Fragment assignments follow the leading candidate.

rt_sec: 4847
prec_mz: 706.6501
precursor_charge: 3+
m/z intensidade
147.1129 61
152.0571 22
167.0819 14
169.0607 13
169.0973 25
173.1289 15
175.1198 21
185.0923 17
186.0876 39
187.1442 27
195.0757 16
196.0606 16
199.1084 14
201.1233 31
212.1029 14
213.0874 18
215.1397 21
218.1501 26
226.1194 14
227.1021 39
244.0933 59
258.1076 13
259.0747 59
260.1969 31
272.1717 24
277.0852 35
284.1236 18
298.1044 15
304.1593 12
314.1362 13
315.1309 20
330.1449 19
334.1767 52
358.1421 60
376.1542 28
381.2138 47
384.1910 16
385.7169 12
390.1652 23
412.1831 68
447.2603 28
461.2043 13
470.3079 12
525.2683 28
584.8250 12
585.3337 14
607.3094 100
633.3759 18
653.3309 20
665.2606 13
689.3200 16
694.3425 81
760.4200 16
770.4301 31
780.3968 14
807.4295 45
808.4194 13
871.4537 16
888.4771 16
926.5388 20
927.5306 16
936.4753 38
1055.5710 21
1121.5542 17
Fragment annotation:
m/z 147.1129: y1 +K
m/z 218.1501: y2 +A
m/z 381.2138: y3 +Y
m/z 607.3094: y5 +PE
m/z 304.1593: y5++
m/z 694.3425: y6 +S
m/z 807.4295: y7 +L
m/z 936.4753: y8 +E
m/z 1121.5542: y10 +GQ
m/z 277.0852: b2 +EM(ox)
m/z 376.1542: b3 +V
m/z 201.1233: y2-NH3
m/z 213.0874: b2-CH4SO
m/z 259.0747: b2-H2O
m/z 358.1421: b3-H2O
m/z 665.2606: b6-H2O
m/z 186.0876: internal-GAG
m/z 314.1362: internal-SPE
m/z 315.1309: internal-GQE
m/z 390.1652: internal-PEY
m/z 461.2043: internal-PEYA
First choice: EM(ox)VYGSADGAGQELSPEYAK - confident
Modifications: oxidation on M2
Formula: C90H136N22O35S
Theoretical neutral mass: 2116.9259 Da
Matched intensity: 46%
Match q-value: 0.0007
From protein: Reticulocalbin-3 (calu-1, G5EBH7)
Protein positions: 125-144
Organism: Caenorhabditis elegans
Measured neutral mass: 2116.928 Da
Probably co-isolated: GADIEGVHYVVPR (2+, m/z 706.37): y1 175.1198, b3 244.0933, y2 272.1717, y4 470.3079, y5 633.3759, y6 770.4301, y9 1055.5710

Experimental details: The study covers Caenorhabditis elegans and Homo sapiens. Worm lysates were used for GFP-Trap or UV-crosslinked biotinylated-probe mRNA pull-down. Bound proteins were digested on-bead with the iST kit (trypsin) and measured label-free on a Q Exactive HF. The proteins had been digested by trypsin. Instrument: Q Exactive HF (fragmentation by HCD).